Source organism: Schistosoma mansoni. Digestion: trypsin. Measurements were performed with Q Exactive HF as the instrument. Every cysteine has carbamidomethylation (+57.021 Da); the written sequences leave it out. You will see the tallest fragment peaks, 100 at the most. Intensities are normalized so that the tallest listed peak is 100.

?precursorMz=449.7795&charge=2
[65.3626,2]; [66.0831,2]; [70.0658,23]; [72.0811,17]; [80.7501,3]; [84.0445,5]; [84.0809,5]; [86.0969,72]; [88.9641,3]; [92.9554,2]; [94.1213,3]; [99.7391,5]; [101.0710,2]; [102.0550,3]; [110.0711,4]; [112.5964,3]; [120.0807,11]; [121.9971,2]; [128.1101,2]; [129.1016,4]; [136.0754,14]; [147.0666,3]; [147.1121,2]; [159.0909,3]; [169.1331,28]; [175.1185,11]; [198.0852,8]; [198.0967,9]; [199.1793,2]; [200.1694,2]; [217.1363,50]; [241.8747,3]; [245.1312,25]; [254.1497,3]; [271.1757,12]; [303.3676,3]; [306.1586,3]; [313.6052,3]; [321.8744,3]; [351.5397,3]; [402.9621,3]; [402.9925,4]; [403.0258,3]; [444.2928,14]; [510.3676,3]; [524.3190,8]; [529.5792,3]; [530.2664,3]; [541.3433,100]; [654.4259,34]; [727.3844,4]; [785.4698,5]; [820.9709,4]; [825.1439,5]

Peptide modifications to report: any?
Modifications to report: none.

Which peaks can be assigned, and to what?
- 175.12: y1
- 444.29: y4
- 541.34: y5
- 271.18: y5++
- 654.43: y6
- 785.47: y7
- 245.13: b2
- 524.32: y5-NH3
- 217.14: a2
- 254.15: internal-PGV
- 70.07: immonium P
- 72.08: immonium V
- 86.10: immonium L/I

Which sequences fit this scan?
  LMLPGVLR [confident, 99%]

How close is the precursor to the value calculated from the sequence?
The m/z calculates to 449.7808, so the error is -2.8 ppm.

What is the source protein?
PUA domain-containing protein (A0A5K4EFY9), residues 299 to 306; the same sequence is also encoded elsewhere (other genes: 1).

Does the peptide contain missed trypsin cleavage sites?
Count: 0.